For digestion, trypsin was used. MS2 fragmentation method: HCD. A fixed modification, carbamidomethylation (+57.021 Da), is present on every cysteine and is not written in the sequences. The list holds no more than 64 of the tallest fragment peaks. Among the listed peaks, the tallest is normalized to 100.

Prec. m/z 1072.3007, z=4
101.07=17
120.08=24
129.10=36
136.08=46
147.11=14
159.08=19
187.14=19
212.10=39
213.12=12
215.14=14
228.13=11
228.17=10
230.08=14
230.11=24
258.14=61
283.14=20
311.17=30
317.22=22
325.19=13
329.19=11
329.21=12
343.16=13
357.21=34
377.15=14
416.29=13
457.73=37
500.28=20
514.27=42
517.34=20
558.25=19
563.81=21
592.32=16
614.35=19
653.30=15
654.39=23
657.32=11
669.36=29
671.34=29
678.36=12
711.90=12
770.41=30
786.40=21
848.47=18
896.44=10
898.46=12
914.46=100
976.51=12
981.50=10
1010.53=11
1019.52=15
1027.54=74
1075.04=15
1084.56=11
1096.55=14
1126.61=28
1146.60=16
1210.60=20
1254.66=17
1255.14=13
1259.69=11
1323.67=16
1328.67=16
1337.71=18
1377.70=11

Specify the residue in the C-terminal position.
That is lysine (K).

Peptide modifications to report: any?
Yes, namely oxidation on M32.

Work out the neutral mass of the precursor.
The calculation (m/z − 1.00728) × 4 returns 4285.174 Da.

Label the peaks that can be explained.
101.07 -> Imm-Q, 120.08 -> Imm-F, 129.10 -> y1-H2O, 136.08 -> Imm-Y, 147.11 -> y1, 159.08 -> b2, 187.14 -> int TI-CO, 212.10 -> int TQ-H2O, 215.14 -> int TI, 228.13 -> int NL, 228.17 -> int VK, 230.08 -> int DN, 230.11 -> int TQ, 258.14 -> b3, 317.22 -> y3, 343.16 -> int DNL, 357.21 -> b4, 377.15 -> int FDN, 416.29 -> y4, 457.73 -> b9++, 514.27 -> b10++, 517.34 -> y5, 563.81 -> b11++, 592.32 -> b12++, 614.35 -> b6, 654.39 -> y6, 669.36 -> b14-H2O++, 678.36 -> b14++, 786.40 -> b8, 848.47 -> y8, 896.44 -> b9-H2O, 914.46 -> b9, 1019.52 -> y19++, 1027.54 -> b10, 1075.04 -> y20-NH3++, 1096.55 -> y10, 1126.61 -> b11, 1146.60 -> y11-CH4SO, 1210.60 -> y11, 1254.66 -> b13, 1259.69 -> y12-CH4SO, 1323.67 -> y12, 1337.71 -> b14-H2O

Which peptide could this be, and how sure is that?
#1 TGVVKEGDQIVGATIYFDNLQSGEVTQLLNTM[Oxidation]GHHTVGLK, secure